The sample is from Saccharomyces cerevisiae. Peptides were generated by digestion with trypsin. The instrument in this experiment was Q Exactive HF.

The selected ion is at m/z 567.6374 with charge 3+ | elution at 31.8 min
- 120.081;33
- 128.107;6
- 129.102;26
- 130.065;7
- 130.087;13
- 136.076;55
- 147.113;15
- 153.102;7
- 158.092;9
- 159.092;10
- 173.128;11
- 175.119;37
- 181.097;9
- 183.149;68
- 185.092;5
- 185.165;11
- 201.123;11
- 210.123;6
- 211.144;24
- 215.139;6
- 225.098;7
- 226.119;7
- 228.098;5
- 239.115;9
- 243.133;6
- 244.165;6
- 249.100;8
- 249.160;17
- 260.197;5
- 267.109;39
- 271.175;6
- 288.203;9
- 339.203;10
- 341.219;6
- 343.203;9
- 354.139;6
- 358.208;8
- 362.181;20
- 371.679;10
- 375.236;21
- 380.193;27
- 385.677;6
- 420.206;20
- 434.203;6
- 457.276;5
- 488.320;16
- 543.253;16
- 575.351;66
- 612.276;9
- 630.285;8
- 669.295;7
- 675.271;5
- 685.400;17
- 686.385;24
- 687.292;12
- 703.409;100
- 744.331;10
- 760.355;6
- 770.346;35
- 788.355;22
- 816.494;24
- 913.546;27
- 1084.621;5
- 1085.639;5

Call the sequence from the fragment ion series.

In neutral form, the 3+ precursor at m/z 567.6374 has a mass of 1699.890 Da.

For the y series, read from the C-terminus and start from water plus a proton (19.018):
y1 175.119: +156.101 = R
y2 288.203: +113.084 = L/I
y3 375.236: +87.033 = S
y4 488.320: +113.084 = L/I
y5 575.351: +87.031 = S
y6 703.409: +128.058 = Q
y7 816.494: +113.085 = L/I
y8 913.546: +97.052 = P
Last y ion to whole peptide (MH+): 787.35 = a gap, left open

Stepping through the b ions from the N-terminus, beginning from a proton (1.007):
b2 267.109: +266.102 = tentatively E + H, order unknown
b3 380.193: +113.084 = L/I
b4 543.253: +163.060 = Y
b5 630.285: +87.032 = S
b7 788.355: +158.070 = tentatively A + S, or G + T, order unknown

Partial sequence: [gap 266.102]LYS[gap 158.070]PLQSLSLR. Mass does not tell L from I, so L stands for either.

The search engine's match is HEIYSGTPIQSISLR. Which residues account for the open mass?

266.102 Da is HE, whose residues add up to 266.102.
158.070 Da is GT, whose residues add up to 158.069.
The peptide's calculated mass is 1699.889 Da.

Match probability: 99%
Labelled peaks: [(703.409, "y6"), (183.149, "internal PI-CO"), (575.351, "y5"), (136.076, "Y immonium"), (267.109, "b2"), (175.119, "y1"), (770.346, "b7-H2O"), (913.546, "y8"), (380.193, "b3"), (816.494, "y7"), (211.144, "internal PI"), (686.385, "y6-NH3"), (788.355, "b7"), (375.236, "y3"), (362.181, "b3-H2O"), (685.400, "y6-H2O"), (488.320, "y4"), (543.253, "b4"), (173.128, "internal SI-CO"), (201.123, "internal SI"), (339.203, "internal PIQ"), (343.203, "y6-H2O²⁺"), (239.115, "a2"), (158.092, "y1-NH3"), (288.203, "y2"), (612.276, "b5-H2O"), (249.100, "b2-H2O"), (630.285, "b5"), (358.208, "y3-NH3"), (669.295, "b6-H2O"), (243.133, "internal EI"), (385.677, "b7-H2O²⁺"), (271.175, "y2-NH3"), (215.139, "internal EI-CO"), (434.203, "b8-H2O²⁺"), (457.276, "y8²⁺")]